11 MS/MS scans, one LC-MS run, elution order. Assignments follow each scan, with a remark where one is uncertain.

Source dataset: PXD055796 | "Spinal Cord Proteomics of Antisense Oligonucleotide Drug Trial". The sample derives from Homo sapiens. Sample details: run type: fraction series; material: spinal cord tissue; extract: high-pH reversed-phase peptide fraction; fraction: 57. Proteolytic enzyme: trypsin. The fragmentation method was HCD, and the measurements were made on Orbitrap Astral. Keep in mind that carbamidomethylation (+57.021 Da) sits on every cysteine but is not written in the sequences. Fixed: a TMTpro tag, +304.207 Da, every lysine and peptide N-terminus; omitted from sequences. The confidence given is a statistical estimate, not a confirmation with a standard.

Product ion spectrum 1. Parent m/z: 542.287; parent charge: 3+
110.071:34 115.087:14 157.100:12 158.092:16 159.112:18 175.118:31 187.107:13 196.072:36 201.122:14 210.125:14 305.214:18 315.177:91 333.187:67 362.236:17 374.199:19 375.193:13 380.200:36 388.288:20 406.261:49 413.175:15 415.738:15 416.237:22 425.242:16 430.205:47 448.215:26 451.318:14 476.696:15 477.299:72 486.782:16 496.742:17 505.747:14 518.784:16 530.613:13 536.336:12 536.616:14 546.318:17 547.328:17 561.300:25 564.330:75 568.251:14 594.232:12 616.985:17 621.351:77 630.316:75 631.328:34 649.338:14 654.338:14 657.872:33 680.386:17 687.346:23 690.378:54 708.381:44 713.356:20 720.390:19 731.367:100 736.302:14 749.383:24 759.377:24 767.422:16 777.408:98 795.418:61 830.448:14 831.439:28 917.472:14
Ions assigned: -
Best match: no confident match

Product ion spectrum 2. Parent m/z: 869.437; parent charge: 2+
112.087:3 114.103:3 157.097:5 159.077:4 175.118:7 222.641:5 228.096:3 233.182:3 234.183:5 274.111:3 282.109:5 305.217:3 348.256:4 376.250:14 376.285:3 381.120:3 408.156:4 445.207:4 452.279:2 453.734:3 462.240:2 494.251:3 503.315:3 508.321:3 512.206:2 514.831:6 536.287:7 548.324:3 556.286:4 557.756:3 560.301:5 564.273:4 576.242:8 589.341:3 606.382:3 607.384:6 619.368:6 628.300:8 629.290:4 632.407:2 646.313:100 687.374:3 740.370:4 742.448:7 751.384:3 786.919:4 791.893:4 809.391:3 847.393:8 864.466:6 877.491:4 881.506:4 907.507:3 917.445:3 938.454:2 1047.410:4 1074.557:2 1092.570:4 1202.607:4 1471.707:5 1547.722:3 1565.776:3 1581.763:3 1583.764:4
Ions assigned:
112.087: immonium R-NH3
159.077: int TG
175.118: y1
305.217: cleaved tag
348.256: a1
376.250: b1
445.207: y4-NH3
494.251: y9++
536.287: b2
628.300: y6-H2O
629.290: y6-NH3
646.313: y6
751.384: b5
864.466: b6
1074.557: b8-H2O
1092.570: b8
1202.607: y12
Best match: ACTGGIIDPSTGER, tentative

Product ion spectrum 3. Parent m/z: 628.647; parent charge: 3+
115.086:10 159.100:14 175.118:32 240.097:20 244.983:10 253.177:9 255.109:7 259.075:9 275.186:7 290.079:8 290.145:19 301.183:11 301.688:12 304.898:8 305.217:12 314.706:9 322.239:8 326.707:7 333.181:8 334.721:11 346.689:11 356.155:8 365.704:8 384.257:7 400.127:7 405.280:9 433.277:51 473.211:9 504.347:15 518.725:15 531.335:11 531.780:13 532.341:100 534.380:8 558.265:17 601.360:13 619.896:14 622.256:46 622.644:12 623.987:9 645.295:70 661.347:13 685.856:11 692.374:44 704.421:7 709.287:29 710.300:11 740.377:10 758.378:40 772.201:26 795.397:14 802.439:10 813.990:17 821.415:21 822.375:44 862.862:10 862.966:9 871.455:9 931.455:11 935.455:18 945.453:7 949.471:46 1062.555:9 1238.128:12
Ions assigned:
175.118: y1
290.079: int CE
290.145: y2
405.280: a1
433.277: b1
504.347: a2
532.341: b2
558.265: y5-CH4SO
622.256: y5
622.644: prec-H2O+++
645.295: y6-CH4SO
692.374: b3
709.287: y6
758.378: y7-CH4SO
821.415: b4
822.375: y7
871.455: y8-CH4SO
931.455: b5-H2O
935.455: y8
949.471: b5
1062.555: b6
Best match: QVCEQLISGQM[+15.9949]N[+0.9840]R, firm
Matched intensity: 58%
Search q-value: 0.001
Source protein: Collagen alpha-1(XII) chain (COL12A1, Q99715)

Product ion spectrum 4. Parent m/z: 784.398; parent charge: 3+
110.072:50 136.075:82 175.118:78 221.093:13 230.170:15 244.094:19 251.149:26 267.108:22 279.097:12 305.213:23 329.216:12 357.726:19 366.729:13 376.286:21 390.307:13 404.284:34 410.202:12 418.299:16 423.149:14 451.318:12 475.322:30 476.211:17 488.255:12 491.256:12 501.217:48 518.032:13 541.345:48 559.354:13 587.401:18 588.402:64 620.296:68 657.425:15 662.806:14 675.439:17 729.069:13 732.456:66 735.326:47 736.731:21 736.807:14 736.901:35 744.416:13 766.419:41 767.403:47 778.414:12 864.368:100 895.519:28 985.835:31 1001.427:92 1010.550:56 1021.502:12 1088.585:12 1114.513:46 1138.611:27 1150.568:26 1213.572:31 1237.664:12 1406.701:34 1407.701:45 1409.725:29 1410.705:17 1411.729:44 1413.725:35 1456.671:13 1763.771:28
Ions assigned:
110.072: immonium H
136.075: immonium Y
175.118: y1
221.093: int GY
244.094: int DQ
251.149: int LH
267.108: int HE
279.097: int YD
305.213: cleaved tag
376.286: a1
404.284: b1
423.149: int SGYD
475.322: b2
491.256: y4
501.217: y8++
588.402: b3
620.296: y5
657.425: b4-H2O
662.806: y11-NH3++
675.439: b4
732.456: b5
735.326: y6
744.416: b11++
864.368: y7
895.519: b6
1001.427: y8
1010.550: b7
1114.513: y9
1138.611: b8
1213.572: y10
1237.664: b9
1456.671: y12
1763.771: y15
Best match: VALSGYDQVLHEDETTNR, firm
Matched intensity: 64%
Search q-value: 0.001
Source protein: Guanine nucleotide-binding protein G(o) subunit alpha (GNAO1, P09471)
Peptide ends: one end was not made by the enzyme

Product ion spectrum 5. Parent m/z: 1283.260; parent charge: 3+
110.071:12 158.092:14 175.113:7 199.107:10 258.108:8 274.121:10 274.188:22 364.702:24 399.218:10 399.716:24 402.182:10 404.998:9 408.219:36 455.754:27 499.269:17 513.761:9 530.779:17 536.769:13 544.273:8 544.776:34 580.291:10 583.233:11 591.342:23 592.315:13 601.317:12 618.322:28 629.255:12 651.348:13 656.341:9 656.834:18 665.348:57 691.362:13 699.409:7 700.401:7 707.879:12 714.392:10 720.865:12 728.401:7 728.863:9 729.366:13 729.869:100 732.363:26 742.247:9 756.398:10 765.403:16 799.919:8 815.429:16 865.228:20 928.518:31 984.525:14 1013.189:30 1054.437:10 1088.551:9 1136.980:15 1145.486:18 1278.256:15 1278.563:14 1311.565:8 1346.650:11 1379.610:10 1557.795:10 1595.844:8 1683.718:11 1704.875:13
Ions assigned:
110.071: immonium H
158.092: y1-NH3
258.108: int QE
274.121: int LC
274.188: y2
364.702: b4++
399.218: b5-H2O++
399.716: b5-H2O++ isotope
402.182: int CIQ
408.219: b5++
455.754: b6-H2O++
544.776: b7++
591.342: b3
592.315: b8-H2O++
601.317: b8++
618.322: y6
656.341: b9-H2O++
656.834: b9-NH3++
665.348: b9++
700.401: a4
720.865: b10-H2O++
728.401: b4
729.869: b10++
732.363: y7
815.429: b5
928.518: b6
1088.551: b7
1136.980: y20-NH3++
1145.486: y20++
1278.563: y11
1379.610: y12
1557.795: b11
1683.718: y15-NH3
1704.875: b12
Best match: GTQHSLCIQEVFPEDTGTYTCEAWNSAGEVR at M+1, firm
Matched intensity: 66%
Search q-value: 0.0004
Source protein: Myosin light chain kinase, smooth muscle (MYLK, Q15746)

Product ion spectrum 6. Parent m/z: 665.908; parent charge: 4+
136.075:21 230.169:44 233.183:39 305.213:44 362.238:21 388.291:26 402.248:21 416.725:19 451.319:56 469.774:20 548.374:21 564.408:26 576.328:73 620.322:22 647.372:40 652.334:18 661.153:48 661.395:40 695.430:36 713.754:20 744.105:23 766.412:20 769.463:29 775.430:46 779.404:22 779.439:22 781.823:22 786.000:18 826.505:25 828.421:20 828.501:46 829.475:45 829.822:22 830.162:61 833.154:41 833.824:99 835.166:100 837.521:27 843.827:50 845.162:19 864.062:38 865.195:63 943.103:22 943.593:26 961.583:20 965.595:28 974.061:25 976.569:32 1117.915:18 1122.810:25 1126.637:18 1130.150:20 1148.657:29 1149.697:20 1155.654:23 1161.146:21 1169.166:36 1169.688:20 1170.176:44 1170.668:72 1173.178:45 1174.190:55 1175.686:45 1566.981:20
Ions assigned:
305.213: cleaved tag
362.238: b1
402.248: y4
576.328: b3
647.372: b4
661.153: prec-H2O++++
661.395: prec-NH3++++
695.430: y14+++
775.430: b5
864.062: y10++
943.103: y12++
1149.697: y16++
Best match: GVDAQGTLSKIFKLGGR at M+1, fair

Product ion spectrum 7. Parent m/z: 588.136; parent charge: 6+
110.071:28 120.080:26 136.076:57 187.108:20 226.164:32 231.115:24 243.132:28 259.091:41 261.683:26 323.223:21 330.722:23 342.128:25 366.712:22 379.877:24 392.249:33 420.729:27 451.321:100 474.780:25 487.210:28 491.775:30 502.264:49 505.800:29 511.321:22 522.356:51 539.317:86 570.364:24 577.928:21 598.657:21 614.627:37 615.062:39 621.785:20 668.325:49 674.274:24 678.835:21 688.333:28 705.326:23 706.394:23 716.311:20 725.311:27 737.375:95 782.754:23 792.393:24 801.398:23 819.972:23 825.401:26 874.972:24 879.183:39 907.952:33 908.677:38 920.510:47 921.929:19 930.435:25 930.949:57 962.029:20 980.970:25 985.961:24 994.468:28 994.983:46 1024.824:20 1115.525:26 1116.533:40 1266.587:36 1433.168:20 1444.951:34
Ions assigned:
110.071: immonium H
120.080: immonium F
136.076: immonium Y
226.164: y1++
261.683: y2++
392.249: b1
451.321: y1
511.321: a2
522.356: y2
539.317: b2
678.835: b9-H2O++
737.375: b10++
792.393: b11-H2O++
801.398: b11++
921.929: b13-NH3++
930.435: b13++
985.961: b14-NH3++
994.468: b14++
1115.525: b16++
Best match: SFPSYYTSHVQEEQIEVEETIEAAK at M+1, good
Matched intensity: 36%
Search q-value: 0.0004
Source protein: Neurofilament light polypeptide (NEFL, P07196)

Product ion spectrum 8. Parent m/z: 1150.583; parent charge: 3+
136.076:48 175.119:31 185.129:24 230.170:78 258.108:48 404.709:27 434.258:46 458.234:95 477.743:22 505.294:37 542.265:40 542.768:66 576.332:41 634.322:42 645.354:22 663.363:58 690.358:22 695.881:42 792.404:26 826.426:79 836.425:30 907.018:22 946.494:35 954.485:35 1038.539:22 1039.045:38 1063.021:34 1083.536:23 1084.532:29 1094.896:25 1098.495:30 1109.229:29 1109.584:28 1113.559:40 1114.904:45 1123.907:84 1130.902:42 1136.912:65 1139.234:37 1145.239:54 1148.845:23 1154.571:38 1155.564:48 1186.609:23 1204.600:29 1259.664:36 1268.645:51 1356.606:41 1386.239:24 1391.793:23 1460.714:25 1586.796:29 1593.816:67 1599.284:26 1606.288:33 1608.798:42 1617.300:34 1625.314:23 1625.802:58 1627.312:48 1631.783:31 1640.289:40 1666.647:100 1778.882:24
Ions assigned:
136.076: immonium Y
175.119: y1
434.258: b1
458.234: y4-CH4SO
505.294: b2
576.332: b3
645.354: b4-H2O
663.363: b4
826.426: b5
954.485: b6
1083.536: b7
1084.532: b7 isotope
1154.571: b8
1155.564: b8 isotope
1778.882: y13-CH4SO
Best match: EAASYQEALARLEEEGQ[+0.9840]SLKDEM[+15.9949]AR, tentative; or EAASYQEALARLEEEGQSLKDEM[+15.9949]AR at M+1, speculative
Source protein: Glial fibrillary acidic protein (GFAP, P14136)

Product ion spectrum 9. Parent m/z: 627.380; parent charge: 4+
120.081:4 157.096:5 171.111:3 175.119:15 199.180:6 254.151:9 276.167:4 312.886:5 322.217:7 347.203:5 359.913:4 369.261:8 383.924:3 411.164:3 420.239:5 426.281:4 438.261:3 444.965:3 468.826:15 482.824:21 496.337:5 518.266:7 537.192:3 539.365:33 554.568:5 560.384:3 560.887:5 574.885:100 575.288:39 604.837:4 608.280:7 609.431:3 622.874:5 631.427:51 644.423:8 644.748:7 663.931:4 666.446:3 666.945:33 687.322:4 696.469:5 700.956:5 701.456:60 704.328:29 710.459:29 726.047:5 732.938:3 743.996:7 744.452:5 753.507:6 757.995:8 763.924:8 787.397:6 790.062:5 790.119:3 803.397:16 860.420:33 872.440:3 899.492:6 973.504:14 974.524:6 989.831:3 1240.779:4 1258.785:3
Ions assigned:
157.096: int GV
171.111: int GI
175.119: y1
276.167: y2
347.203: y3
369.261: b1++
426.281: b3++
482.824: b4++
518.266: y5
539.365: b5++
574.885: b6++
575.288: y6
622.874: prec-NH3++++
631.427: b7++
666.945: b8++
701.456: b9-H2O++
704.328: y7
710.459: b9++
757.995: b10-H2O++
803.397: y8
860.420: y9
973.504: y10
Best match: KGGILAIASLIGVEGGNATR at M+1, firm
Matched intensity: 71%
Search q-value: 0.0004
Source protein: Serine/threonine-protein kinase mTOR (MTOR, P42345)

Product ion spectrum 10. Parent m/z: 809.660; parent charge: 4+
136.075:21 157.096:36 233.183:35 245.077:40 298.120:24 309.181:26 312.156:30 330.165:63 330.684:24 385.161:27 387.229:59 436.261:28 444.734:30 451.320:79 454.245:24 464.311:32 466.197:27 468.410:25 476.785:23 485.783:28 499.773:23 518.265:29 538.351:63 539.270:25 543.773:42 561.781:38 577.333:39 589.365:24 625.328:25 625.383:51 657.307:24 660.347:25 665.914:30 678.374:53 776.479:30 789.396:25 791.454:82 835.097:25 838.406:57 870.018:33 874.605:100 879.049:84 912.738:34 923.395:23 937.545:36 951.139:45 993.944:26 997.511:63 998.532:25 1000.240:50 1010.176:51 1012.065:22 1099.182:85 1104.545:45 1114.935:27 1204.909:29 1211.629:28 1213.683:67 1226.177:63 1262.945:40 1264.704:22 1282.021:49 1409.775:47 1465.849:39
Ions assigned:
451.320: y1
538.351: y2
625.383: y3
678.374: b4
791.454: b5
997.511: y6
1104.545: b8-H2O
Best match: GSQTIDESLSELAEQMTIEENSSK at M+1, good
Matched intensity: 17%
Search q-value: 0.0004
Source protein: Cyclin-dependent kinase 17 (CDK17, Q00537)

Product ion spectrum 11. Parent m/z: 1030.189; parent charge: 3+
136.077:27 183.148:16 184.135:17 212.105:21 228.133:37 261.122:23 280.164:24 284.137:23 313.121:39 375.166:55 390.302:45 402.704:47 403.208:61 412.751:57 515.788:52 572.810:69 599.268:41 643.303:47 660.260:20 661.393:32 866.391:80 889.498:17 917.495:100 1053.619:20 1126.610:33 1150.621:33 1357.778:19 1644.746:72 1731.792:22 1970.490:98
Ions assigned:
866.391: y16++
889.498: a6
917.495: b6
1126.610: b8-H2O
1644.746: y15
1731.792: y16
Best match: ASEDPLLNLVSPLGCEVDVEEGDLGR at M+1, tentative